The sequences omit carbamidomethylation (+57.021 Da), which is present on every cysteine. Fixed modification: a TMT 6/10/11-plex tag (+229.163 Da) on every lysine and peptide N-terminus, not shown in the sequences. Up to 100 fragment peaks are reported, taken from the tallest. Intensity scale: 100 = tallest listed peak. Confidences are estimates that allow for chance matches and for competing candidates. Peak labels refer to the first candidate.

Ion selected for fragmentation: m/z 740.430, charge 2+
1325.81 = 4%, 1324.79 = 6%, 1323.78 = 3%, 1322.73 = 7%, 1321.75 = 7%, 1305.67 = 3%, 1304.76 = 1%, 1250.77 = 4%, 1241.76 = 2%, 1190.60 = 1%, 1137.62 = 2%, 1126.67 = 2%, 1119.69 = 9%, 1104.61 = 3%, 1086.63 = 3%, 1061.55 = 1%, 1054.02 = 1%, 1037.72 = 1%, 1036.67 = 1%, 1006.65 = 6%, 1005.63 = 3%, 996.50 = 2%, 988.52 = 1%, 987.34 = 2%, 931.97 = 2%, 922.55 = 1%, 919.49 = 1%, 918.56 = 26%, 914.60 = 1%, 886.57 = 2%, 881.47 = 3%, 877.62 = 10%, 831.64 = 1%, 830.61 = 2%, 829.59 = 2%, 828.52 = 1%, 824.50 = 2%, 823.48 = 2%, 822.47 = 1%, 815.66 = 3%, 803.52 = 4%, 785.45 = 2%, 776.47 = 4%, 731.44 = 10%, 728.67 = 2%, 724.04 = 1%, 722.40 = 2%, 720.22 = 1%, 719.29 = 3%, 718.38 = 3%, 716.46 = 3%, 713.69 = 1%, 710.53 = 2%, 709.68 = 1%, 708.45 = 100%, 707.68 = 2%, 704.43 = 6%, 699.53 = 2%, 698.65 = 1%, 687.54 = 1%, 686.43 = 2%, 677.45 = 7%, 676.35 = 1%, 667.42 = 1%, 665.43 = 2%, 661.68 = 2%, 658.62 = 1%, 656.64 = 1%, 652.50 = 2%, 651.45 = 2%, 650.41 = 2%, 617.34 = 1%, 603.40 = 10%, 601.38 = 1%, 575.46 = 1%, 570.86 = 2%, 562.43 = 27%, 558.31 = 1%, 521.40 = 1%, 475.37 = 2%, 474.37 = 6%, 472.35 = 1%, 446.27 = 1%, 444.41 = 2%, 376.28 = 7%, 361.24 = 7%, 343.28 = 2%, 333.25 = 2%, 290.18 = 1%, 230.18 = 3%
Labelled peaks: 376.28 (y1), 475.37 (y2), 562.43 (y3), 677.45 (y4), 776.47 (y5), 877.62 (y6), 1006.65 (y7), 1119.69 (y8), 361.24 (b1), 474.37 (b2), 603.40 (b3), 704.43 (b4), 803.52 (b5), 918.56 (b6), 1005.63 (b7), 1104.61 (b8), 686.43 (b4-H2O), 1086.63 (b8-H2O), 731.44 (parent-H2O²⁺), 919.49 (b6+i)
What it could be:
* MLETVDSVK: 0.99
Formula: C59[13C]8H116N12[15N]2O20S
Monoisotopic mass: 1478.8420 Da
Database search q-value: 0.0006
Protein match: Pyridoxal phosphate homeostasis protein (PLPBP, O94903)
Protein's organism: Homo sapiens

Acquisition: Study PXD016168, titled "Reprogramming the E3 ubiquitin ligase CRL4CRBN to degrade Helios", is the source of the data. Source organism: Homo sapiens. Sample details: run type: fraction series; strain: Jurkat; material: cells; health: T-cell acute lymphoblastic leukemia cell line; time: 4 hours; tmt channels: vehicle (DMSO) x3, ALV1 1 µM, ALV2 1 µM; fraction: 8. For digestion, trypsin was used. Tandem mass spectra were obtained on Orbitrap Fusion Lumos by means of CID fragmentation. Expect fragment mass errors of up to 0.5 m/z.